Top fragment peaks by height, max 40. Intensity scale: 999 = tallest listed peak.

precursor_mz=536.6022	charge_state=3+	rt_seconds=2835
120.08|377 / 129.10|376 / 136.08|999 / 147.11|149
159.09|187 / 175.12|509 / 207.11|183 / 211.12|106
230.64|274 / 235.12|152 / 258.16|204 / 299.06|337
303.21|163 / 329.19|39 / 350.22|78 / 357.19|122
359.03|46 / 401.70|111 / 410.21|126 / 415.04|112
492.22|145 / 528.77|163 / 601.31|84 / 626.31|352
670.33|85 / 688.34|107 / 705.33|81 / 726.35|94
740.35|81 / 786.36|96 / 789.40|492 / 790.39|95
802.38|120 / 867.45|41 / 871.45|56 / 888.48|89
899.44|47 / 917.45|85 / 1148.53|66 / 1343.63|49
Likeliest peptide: (ac)-SARPFSTPFDRER, 99%
Molecular formula: C70H106N22O22
Calculated mass: 1606.7852 Da
Bond coverage: 6 of 12
Organism: Mus musculus
Neutral mass: 1606.785 Da
Residues the ladder does not order: S1-R3, P4-F5, P8-D10, R11-E12
Fragment assignments:
F immonium	120.08
y1+	175.12
y3++	230.64
a3+	329.19
b3+	357.19
y6-NH3++	401.70
y6++	410.21
b5+	601.31
y10++	626.31
b6-H2O+	670.33
b6+	688.34
y5-NH3+	705.33
y6-NH3+	802.38
b10+	1148.53

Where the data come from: The analysed material came from Mus musculus. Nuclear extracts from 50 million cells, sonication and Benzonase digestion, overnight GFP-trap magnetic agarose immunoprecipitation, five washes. Recorded for this sample: material: nuclear extract; extract: GFP-trap immunoprecipitate. Proteins were subjected to digestion with trypsin. Instrument: Q Exactive HF-X, HCD.